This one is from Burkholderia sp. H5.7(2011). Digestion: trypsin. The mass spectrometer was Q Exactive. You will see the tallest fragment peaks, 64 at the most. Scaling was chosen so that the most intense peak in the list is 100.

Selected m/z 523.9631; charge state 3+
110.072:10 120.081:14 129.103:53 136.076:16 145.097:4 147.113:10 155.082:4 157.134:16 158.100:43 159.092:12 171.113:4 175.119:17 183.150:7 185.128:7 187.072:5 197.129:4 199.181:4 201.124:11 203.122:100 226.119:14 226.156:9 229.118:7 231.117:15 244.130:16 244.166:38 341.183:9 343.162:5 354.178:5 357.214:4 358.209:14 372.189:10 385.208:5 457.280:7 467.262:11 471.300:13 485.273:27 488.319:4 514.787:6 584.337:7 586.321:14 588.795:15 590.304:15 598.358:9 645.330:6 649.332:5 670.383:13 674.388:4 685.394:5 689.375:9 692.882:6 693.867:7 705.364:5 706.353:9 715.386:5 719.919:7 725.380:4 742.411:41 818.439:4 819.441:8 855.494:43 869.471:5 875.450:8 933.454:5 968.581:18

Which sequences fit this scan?
MVGADKIIGVDINPK
Estimated confidence: 99%
Next best: nothing close

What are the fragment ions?
147.113 -> y1, 244.166 -> y2, 358.209 -> y3, 586.321 -> y5, 685.394 -> y6, 742.411 -> y7, 855.494 -> y8, 968.581 -> y9, 670.383 -> y13(2+), 719.919 -> y14(2+), 231.117 -> b2, 715.386 -> b7, 129.103 -> y1-H2O, 226.156 -> y2-H2O, 341.183 -> y3-NH3, 725.380 -> y7-NH3, 203.122 -> a2, 171.113 -> internal IG, 187.072 -> internal AD, 201.124 -> internal DI-CO, 229.118 -> internal DI, 244.130 -> internal DK, 343.162 -> internal DIN, 357.214 -> internal DKI, 372.189 -> internal GADK, 385.208 -> internal IGVD

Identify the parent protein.
S-(hydroxymethyl)glutathione dehydrogenase (DM43_5426, A0AA89CE99, Burkholderia cepacia), residues 208 to 222; it is shared, with other genes numbering 9.